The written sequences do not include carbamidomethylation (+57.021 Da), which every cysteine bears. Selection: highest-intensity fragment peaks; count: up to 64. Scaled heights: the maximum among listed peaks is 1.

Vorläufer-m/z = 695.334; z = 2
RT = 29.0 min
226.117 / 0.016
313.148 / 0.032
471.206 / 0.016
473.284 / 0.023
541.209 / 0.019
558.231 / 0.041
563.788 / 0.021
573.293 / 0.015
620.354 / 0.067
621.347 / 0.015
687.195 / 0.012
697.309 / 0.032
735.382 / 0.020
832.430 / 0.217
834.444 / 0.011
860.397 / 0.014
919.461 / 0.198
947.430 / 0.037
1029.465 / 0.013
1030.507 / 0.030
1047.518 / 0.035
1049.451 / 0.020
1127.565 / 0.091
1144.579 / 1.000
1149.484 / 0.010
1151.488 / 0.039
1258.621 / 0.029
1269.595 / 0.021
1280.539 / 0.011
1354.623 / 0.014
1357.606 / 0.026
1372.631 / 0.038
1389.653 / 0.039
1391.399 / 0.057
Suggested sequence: MNPQSPDFGIQR, probability 99%
Formula: C59H92N18O19S
Calculated monoisotopic mass: 1388.6507 Da
Explained intensity: 82%
Observed mass: 1388.653 Da
Residues the ladder does not order: G9-R12
Interpreted peaks:
y4: 473.284
y5: 620.354
y6: 735.382
y7: 832.430
y8: 919.461
y9: 1047.518
y10: 1144.579
y11: 1258.621
b4: 471.206
b5: 558.231
y9-NH3: 1030.507
y10-NH3: 1127.565
y10-H2O++: 563.788
b5-NH3: 541.209
prec: 1389.653
int. PQ: 226.117

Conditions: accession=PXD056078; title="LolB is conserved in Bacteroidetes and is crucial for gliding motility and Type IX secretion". Taxonomy: Flavobacterium johnsoniae. Proteins were subjected to digestion with trypsin. The instrument was timsTOF Pro.